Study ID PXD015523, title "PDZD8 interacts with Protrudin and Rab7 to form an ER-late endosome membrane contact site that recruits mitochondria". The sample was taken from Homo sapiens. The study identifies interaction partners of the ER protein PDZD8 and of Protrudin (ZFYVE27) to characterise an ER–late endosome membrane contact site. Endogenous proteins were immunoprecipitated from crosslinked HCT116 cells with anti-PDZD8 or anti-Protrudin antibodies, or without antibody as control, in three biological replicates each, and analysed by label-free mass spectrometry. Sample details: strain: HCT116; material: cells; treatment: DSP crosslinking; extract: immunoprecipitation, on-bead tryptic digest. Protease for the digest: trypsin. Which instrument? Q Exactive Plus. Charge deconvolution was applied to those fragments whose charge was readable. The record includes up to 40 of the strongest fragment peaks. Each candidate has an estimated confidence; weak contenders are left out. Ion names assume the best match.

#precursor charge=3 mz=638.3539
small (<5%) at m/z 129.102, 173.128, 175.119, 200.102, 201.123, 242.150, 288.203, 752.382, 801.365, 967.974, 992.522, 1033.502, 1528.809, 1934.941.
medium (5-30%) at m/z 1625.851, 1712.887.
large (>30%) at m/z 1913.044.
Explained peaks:
ion	m/z
y1+ +R	175.119
y2+ +I	288.203
b14+	1625.851
prec+	1913.044
Top candidate: LLRSEESVSRLPEEIR (60%)